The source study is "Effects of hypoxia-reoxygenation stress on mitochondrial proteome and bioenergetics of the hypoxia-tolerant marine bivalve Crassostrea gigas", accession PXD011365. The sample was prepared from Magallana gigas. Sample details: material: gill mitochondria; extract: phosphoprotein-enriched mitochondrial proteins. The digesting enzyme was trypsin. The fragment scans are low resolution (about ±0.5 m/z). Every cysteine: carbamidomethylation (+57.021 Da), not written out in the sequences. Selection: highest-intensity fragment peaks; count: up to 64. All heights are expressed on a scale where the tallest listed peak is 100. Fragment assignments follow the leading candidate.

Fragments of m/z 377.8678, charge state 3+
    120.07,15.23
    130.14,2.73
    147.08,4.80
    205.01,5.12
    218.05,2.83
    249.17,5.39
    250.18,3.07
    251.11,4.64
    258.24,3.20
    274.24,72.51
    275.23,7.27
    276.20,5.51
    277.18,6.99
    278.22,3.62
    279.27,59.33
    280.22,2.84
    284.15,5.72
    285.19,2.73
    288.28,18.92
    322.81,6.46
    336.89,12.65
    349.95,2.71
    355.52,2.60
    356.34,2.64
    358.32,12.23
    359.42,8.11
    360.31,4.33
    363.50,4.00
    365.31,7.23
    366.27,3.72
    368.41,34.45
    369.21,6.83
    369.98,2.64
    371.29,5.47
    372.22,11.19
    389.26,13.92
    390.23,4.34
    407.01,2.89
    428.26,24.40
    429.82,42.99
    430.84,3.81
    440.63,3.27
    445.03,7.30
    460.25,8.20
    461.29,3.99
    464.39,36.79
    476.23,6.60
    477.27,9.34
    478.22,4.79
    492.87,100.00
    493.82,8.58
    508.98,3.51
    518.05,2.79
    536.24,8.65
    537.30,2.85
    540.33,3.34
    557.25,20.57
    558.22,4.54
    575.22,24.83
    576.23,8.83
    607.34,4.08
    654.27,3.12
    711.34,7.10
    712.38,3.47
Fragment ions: imm. F 120.07; b2 205.01; y2 274.24; y5++ 279.27; b5++ 288.28; b6++ 336.89; y3 389.26; y3 isotope 390.23; b8++ 429.82; y4 460.25; y8++ 464.39; b4 476.23; y9++ 492.87; y5 557.25; y5 isotope 558.22; b5 575.22; b5 isotope 576.23
Call: FGDRVPADVR, probability 99%
Mods: none; Elemental formula: C49H78N16O15; Theoretical neutral mass: 1130.5833 Da; Share of listed intensity explained: 62%; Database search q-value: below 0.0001; Neutral mass: 1130.582 Da; Stretches of unproven order: D3-R4, V9-R10